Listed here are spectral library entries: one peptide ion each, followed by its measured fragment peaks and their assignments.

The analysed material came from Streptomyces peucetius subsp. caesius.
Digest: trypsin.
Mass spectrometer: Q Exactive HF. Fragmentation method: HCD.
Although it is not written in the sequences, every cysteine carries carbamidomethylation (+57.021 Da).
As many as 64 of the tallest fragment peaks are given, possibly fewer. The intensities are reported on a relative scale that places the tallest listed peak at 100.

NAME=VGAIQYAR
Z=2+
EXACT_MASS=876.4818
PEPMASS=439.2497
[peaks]
[69.113, 3]
[70.066, 8]
[72.081, 100] <imm. V>
[76.449, 3]
[79.685, 3]
[84.045, 5] <imm. Q-NH3>
[84.082, 7]
[86.097, 66] <imm. L/I>
[86.103, 5]
[87.872, 3]
[101.071, 4] <imm. Q>
[103.718, 3]
[110.072, 10]
[112.006, 3]
[120.081, 3]
[129.102, 18] <a2>
[136.076, 9] <imm. Y>
[157.097, 52] <b2>
[157.111, 4]
[157.134, 14]
[157.786, 3]
[175.120, 18] <y1>
[183.113, 13]
[212.396, 3]
[223.107, 6]
[224.782, 9]
[228.135, 28] <b3>
[242.150, 5] <int(IQ)>
[246.156, 6] <y2>
[301.516, 7]
[305.766, 3]
[313.225, 6]
[326.385, 3]
[392.196, 6] <y3-NH3>
[409.220, 26] <y3>
[520.253, 7] <y4-NH3>
[537.278, 43] <y4>
[619.727, 4]
[650.362, 13] <y5>
[664.357, 3]
[721.394, 5] <y6>
[743.755, 3]
[778.421, 19] <y7>
Confidence: 99%

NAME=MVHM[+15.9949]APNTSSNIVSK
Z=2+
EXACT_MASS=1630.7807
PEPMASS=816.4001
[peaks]
[129.103, 33] <y1-H2O>
[130.087, 16] <y1-NH3>
[147.113, 21] <y1>
[154.558, 11]
[159.838, 10]
[171.113, 12]
[175.119, 14]
[203.120, 11] <a2>
[213.721, 10]
[216.134, 18] <y2-H2O>
[221.103, 26]
[234.146, 65] <y2>
[274.130, 10]
[285.103, 30] <int(HM[+15.9949])>
[298.178, 11]
[301.516, 30]
[333.212, 31] <y3>
[350.165, 20] <b3-H2O>
[355.070, 13]
[356.138, 13] <int(HM[+15.9949]A)>
[368.175, 100] <b3>
[412.166, 17]
[451.211, 17] <b4-CH4SO>
[515.212, 30] <b4>
[522.249, 15] <b5-CH4SO>
[558.254, 13] <a5>
[586.246, 23] <b5>
[650.282, 12]
[669.345, 12] <y13-CH4SO++>
[669.852, 12] <y13-CH4SO++ M+1>
[701.341, 29] <y13++>
[784.397, 18] <precursor-CH4SO++>
[807.904, 11]
[1046.550, 80] <y10>
[1117.589, 55] <y11>
[1118.572, 26]
[1186.501, 15] <b11>
[1200.619, 17] <y12-CH4SO>
[1264.624, 20] <y12>
Confidence: 99%